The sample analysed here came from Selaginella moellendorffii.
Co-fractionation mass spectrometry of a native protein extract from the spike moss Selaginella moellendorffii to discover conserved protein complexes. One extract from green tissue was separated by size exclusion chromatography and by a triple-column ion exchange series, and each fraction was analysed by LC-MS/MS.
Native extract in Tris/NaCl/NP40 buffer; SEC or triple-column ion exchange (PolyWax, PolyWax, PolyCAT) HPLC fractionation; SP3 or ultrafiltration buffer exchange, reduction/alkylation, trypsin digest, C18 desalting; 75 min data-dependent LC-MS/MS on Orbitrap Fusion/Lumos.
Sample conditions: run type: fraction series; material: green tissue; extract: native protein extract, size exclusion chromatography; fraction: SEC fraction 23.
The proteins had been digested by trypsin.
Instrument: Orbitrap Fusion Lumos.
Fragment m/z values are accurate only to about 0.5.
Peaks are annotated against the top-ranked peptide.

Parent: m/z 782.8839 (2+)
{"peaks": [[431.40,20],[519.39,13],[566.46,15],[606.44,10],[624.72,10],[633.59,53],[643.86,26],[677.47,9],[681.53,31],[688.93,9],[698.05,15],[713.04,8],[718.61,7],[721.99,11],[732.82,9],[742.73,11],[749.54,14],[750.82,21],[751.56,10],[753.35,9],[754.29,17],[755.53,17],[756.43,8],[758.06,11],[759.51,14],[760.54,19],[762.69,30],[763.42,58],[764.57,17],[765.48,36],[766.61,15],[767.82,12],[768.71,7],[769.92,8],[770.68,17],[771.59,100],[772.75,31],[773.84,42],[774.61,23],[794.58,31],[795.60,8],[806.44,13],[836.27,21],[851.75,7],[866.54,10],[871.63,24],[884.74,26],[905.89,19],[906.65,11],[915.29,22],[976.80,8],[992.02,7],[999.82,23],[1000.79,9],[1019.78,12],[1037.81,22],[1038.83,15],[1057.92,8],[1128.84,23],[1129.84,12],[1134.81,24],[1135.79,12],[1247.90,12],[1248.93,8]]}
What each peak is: 431.40 is y4, 566.46 is b5, 624.72 is b11^2 or y11-H2O^2, 633.59 is y11^2, 681.53 is b6, 698.05 is y12^2, 771.59 is y7, 772.75 is y7+i, 773.84 is p-H2O^2, 794.58 is b7, 795.60 is b7+i, 884.74 is y8, 999.82 is y9, 1000.79 is y9+i, 1019.78 is b9, 1128.84 is y10, 1129.84 is y10+i, 1134.81 is b10, 1135.79 is b10+i, 1247.90 is b11, 1248.93 is b11+i
Match: GIEHEDLPQDLGNK
Certainty: low, 50%
Other possibilities: GIEHEDIPQDLGNK, low, 50%
The sequence fits with Ile and with Leu.
Neutral mass: 1563.753 Da